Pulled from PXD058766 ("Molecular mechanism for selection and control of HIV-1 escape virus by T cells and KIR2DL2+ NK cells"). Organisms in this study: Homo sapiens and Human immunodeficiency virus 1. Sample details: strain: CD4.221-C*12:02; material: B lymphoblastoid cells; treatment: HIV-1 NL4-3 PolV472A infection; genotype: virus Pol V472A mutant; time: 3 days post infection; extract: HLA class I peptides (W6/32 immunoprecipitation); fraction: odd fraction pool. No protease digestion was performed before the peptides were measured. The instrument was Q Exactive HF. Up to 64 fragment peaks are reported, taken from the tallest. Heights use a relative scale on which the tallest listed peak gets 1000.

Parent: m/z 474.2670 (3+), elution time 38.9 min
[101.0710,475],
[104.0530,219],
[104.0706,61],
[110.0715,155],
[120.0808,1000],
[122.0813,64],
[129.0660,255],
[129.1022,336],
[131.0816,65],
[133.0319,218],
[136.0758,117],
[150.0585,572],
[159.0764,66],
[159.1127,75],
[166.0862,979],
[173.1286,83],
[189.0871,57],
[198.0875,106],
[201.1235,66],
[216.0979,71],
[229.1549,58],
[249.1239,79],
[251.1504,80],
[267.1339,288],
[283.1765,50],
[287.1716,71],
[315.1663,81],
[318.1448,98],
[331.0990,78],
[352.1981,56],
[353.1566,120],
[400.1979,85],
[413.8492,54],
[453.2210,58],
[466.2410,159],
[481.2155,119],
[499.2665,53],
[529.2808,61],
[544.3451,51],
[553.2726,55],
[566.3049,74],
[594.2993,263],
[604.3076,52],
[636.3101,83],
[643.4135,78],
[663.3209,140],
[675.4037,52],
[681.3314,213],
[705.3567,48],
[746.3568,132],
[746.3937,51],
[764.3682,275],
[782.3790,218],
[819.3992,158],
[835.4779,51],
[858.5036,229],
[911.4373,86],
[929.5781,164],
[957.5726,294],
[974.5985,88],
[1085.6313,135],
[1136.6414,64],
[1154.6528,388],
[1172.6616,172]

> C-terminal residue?
Methionine, symbol M.

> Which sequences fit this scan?
KTKSVVTGGVQSVM, probability 99%

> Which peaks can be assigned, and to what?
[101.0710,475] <Imm-Q>,
[104.0530,219] <Imm-M>,
[104.0706,61] <?>,
[110.0715,155] <?>,
[120.0808,1000] <?>,
[122.0813,64] <?>,
[129.0660,255] <?>,
[129.1022,336] <?>,
[131.0816,65] <?>,
[133.0319,218] <?>,
[136.0758,117] <?>,
[150.0585,572] <y1>,
[159.0764,66] <?>,
[159.1127,75] <?>,
[166.0862,979] <?>,
[173.1286,83] <?>,
[189.0871,57] <?>,
[198.0875,106] <internal TGG-H2O>,
[201.1235,66] <?>,
[216.0979,71] <internal TGG>,
[229.1549,58] <?>,
[249.1239,79] <y2>,
[251.1504,80] <?>,
[267.1339,288] <?>,
[283.1765,50] <?>,
[287.1716,71] <?>,
[315.1663,81] <internal VQS>,
[318.1448,98] <y3-H2O>,
[331.0990,78] <?>,
[352.1981,56] <?>,
[353.1566,120] <?>,
[400.1979,85] <?>,
[413.8492,54] <?>,
[453.2210,58] <?>,
[466.2410,159] <?>,
[481.2155,119] <?>,
[499.2665,53] <?>,
[529.2808,61] <?>,
[544.3451,51] <b5>,
[553.2726,55] <?>,
[566.3049,74] <?>,
[594.2993,263] <?>,
[604.3076,52] <?>,
[636.3101,83] <?>,
[643.4135,78] <b6>,
[663.3209,140] <?>,
[675.4037,52] <?>,
[681.3314,213] <?>,
[705.3567,48] <?>,
[746.3568,132] <?>,
[746.3937,51] <?>,
[764.3682,275] <?>,
[782.3790,218] <?>,
[819.3992,158] <?>,
[835.4779,51] <?>,
[858.5036,229] <b9>,
[911.4373,86] <?>,
[929.5781,164] <a10>,
[957.5726,294] <b10>,
[974.5985,88] <?>,
[1085.6313,135] <b11>,
[1136.6414,64] <?>,
[1154.6528,388] <b12-H2O>,
[1172.6616,172] <b12>
Apparently also in the isolation window: GANTHLSTF, charge 2, m/z 474.23; its peaks: b2 129.0660; y1 166.0862; y2 267.1339; b5 481.2155; b6 594.2993; y5 604.3076; b7 681.3314; y6 705.3567; b8 782.3790; y7 819.3992